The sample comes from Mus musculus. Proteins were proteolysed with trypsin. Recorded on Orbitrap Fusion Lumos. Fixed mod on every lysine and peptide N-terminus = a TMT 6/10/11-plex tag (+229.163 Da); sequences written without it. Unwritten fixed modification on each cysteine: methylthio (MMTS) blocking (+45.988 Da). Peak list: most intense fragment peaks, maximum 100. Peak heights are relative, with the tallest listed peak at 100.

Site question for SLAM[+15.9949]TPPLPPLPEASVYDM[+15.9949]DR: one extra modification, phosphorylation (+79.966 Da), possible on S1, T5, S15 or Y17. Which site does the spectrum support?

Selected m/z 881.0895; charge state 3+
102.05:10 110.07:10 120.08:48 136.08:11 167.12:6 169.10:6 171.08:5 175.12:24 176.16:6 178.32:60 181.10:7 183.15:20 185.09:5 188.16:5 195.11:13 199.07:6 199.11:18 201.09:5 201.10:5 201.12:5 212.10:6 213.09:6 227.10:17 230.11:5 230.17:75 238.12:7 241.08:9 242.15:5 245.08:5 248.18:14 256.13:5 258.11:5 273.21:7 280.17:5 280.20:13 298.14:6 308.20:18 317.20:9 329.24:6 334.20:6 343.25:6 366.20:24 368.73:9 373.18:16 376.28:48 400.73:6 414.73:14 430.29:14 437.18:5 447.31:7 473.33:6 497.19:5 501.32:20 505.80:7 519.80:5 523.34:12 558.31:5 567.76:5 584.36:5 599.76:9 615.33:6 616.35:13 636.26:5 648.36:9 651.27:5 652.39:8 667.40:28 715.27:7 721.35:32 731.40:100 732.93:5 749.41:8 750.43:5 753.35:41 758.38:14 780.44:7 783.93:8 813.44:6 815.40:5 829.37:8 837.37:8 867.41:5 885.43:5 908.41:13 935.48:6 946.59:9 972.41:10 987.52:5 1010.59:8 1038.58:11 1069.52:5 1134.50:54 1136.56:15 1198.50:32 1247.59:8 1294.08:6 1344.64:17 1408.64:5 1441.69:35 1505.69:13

There is a fit between b2 at 430.29, b3 at 501.32 and b4 at 648.36 and T5, and none between b2 at 430.29, b3 at 501.32 and b4 at 648.36 and S1. Fits T5, not S15: y13++ at 753.35, b8 at 1136.56 and y10 at 1198.50. Placement on T5 fits y13++ at 753.35, b8 at 1136.56 and y10 at 1198.50; placement on Y17 does not. SLAM[+15.9949]T[+79.9663]PPLPPLPEASVYDM[+15.9949]DR, with T5 as the site.

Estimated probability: 99%
Matched peaks: Imm-E (102.05), Imm-Y (136.08), y1 (175.12), intact tag (230.17), int. PEA (298.14), int. PPL (308.20), b1 (317.20), y3-CH4SO (373.18), b2 (430.29), y3 (437.18), a3 (473.33), b3 (501.32), y10-CH4SO++ (567.76), b4-CH4SO (584.36), y10++ (599.76), b4 (648.36), y5-CH4SO (651.27), y5 (715.27), y13-CH4SO++ (721.35), b5-H3PO4 (731.40), y13++ (753.35), b5 (829.37), y7-CH4SO (837.37), b6-H2O (908.41), y8 (972.41), b8-H3PO4 (1038.58), y10-CH4SO (1134.50), b8 (1136.56), y10 (1198.50), y11-CH4SO (1247.59), y12-CH4SO (1344.64), y12 (1408.64), y13-CH4SO (1441.69), y13 (1505.69)